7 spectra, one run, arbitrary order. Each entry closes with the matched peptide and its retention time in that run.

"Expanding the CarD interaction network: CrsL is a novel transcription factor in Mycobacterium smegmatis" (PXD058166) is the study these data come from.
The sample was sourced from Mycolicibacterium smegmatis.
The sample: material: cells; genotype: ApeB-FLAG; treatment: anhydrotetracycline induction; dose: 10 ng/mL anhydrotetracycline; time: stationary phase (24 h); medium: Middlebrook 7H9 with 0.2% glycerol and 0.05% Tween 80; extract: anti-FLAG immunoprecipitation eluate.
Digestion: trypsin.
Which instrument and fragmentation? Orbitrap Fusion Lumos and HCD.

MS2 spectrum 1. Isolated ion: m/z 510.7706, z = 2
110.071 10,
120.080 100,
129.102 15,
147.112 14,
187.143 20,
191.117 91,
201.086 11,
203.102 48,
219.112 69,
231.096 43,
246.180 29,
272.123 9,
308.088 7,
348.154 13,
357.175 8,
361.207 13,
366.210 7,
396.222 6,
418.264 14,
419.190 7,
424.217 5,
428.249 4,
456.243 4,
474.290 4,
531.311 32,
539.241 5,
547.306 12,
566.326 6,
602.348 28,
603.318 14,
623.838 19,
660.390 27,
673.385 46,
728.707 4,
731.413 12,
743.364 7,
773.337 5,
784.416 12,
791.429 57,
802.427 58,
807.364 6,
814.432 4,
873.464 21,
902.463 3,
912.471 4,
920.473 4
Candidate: FAEAAGIDVK - 99%
Identified fragments: {"120.080": "imm F", "129.102": "y1-H2O", "147.112": "y1", "191.117": "a2", "201.086": "int. AE", "219.112": "b2", "246.180": "y2", "272.123": "int. AEA", "348.154": "b3", "357.175": "int. AGID", "361.207": "y3", "419.190": "b4", "474.290": "y4", "531.311": "y5", "602.348": "y6", "673.385": "y7", "784.416": "y8-H2O", "802.427": "y8", "873.464": "y9"}
Likely co-fragmented peptide: TEMLETGLK [z=2] - b2 231.096, y4 418.264, y5 547.306, y6 660.390, y7 791.429, y8 920.473
Recorded at 28.5 min

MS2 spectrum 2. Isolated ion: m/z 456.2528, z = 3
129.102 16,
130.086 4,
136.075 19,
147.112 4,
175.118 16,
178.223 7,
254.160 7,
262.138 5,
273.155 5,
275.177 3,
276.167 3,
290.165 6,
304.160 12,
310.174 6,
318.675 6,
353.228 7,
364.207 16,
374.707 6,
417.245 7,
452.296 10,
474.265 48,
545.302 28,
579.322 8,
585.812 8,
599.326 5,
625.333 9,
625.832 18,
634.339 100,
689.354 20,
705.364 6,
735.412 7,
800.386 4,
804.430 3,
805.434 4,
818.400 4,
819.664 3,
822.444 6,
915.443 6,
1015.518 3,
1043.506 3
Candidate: VPRVPEGSAGIER - 99%
Identified fragments: {"175.118": "y1", "254.160": "int. PR", "273.155": "y5++", "275.177": "b5++", "304.160": "y2", "353.228": "b3", "417.245": "y3", "452.296": "b4", "474.265": "y4", "545.302": "y5", "579.322": "int. PRVPE", "585.812": "y11++", "625.333": "y12-H2O++", "634.339": "y12++", "689.354": "y7", "735.412": "b7", "800.386": "y8-H2O", "804.430": "b8-H2O", "818.400": "y8", "822.444": "b8", "915.443": "y9"}
Recorded at 19.5 min

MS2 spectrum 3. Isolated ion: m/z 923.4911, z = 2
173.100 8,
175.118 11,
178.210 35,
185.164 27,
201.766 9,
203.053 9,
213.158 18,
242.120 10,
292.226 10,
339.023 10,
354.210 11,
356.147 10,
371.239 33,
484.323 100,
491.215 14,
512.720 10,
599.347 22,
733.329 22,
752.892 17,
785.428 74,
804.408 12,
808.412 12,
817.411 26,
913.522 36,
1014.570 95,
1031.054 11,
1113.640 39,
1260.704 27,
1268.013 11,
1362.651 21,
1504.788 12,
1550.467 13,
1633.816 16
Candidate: VLEDEFVTKWDLPVR - 99%
Identified fragments: {"175.118": "y1", "185.164": "a2", "213.158": "b2", "354.210": "y3-NH3", "371.239": "y3", "484.323": "y4", "491.215": "int. DEFV", "599.347": "y5", "752.892": "y12++", "785.428": "y6", "808.412": "y13-H2O++", "817.411": "y13++", "913.522": "y7", "1014.570": "y8", "1113.640": "y9", "1260.704": "y10", "1362.651": "b11", "1633.816": "y13"}
Recorded at 53.8 min

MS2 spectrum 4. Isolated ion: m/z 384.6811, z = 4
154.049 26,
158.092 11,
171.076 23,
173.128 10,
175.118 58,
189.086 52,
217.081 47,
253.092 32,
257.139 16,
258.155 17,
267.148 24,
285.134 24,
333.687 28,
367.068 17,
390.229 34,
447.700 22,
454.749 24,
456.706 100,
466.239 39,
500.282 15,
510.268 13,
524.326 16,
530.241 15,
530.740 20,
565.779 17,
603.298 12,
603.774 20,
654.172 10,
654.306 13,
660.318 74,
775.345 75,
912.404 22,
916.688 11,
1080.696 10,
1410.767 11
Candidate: LSEFFHDGHQYR - 99%
Identified fragments: {"158.092": "y1-NH3", "173.128": "a2", "175.118": "y1", "189.086": "int. SE-CO", "217.081": "int. SE", "253.092": "int. HD", "257.139": "int. FH-CO", "285.134": "int. FH", "447.700": "y7-H2O++", "456.706": "y7++", "466.239": "y3", "530.241": "y8++", "530.740": "y8++ M+1", "603.298": "y4", "603.774": "y9++", "660.318": "y5", "775.345": "y6", "912.404": "y7"}
Recorded at 22.4 min

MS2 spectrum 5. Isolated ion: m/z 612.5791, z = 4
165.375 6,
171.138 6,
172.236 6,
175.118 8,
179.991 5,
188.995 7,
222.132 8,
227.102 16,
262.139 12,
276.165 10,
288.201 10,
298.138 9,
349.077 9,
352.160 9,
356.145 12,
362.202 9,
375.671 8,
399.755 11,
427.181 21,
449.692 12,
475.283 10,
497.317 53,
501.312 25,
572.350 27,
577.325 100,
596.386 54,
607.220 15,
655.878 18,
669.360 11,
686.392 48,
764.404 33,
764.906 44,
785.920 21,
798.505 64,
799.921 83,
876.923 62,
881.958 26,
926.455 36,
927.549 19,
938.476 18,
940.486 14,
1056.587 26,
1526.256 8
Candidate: RAGVLVVSSDRGLC[Carbamidomethyl]GAYNANVLR - 99%
Identified fragments: {"175.118": "y1", "288.201": "y2", "497.317": "b5", "501.312": "y4", "572.350": "y5", "596.386": "b6", "655.878": "b13++", "669.360": "y6-NH3", "686.392": "y6", "764.404": "b15++", "764.906": "b15++ M+1", "799.921": "b16++", "876.923": "y16++", "926.455": "y17++", "938.476": "b18++"}
Likely co-fragmented peptide: APEEPLLIGSAK [z=2] - b3 298.138, y4 362.202, b4 427.181, y5 475.283, y8 798.505, y9 927.549, y10 1056.587
Recorded at 36.1 min

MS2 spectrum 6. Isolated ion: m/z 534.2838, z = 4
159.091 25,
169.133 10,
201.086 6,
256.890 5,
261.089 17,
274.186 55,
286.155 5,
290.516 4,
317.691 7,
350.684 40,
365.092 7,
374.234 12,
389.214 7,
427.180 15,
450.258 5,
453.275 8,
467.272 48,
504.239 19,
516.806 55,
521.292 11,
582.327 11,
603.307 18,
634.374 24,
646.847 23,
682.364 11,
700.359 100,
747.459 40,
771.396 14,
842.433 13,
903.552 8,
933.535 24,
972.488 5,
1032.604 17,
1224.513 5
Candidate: RHGVALLWVMEAAPVDDVR - 99%
Identified fragments: {"159.091": "imm W", "201.086": "int. EA", "261.089": "int. ME", "274.186": "y2", "286.155": "int. WV", "317.691": "b6++", "350.684": "y6++", "374.234": "b7++", "389.214": "y3", "427.180": "int. PVDD", "450.258": "b4", "467.272": "b8++", "504.239": "y4", "516.806": "b9++", "521.292": "b5", "582.327": "b10++", "603.307": "y5", "634.374": "b6", "646.847": "b11++", "682.364": "b12++", "700.359": "y6", "747.459": "b7", "771.396": "y7", "842.433": "y8", "933.535": "b8", "1032.604": "b9"}
Recorded at 53.4 min

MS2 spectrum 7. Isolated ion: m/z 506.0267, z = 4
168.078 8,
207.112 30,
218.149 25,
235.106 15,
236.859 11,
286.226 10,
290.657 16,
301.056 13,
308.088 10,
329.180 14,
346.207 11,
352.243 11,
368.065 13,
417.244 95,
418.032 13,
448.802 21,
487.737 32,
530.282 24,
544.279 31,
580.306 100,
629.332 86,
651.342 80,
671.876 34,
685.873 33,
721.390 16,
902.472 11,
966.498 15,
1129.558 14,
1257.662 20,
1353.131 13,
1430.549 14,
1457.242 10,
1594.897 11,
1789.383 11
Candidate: KYFTYRDILGIAYAQAK - 99%
Identified fragments: {"207.112": "int. AY-CO", "218.149": "y2", "235.106": "int. AY", "290.657": "y5++", "329.180": "y3-NH3", "346.207": "y3", "417.244": "y4", "487.737": "b7++", "544.279": "b8++", "580.306": "y5", "629.332": "b10++", "651.342": "y6", "685.873": "b11++", "721.390": "b12++", "902.472": "b15++", "1257.662": "b10"}
Recorded at 50.8 min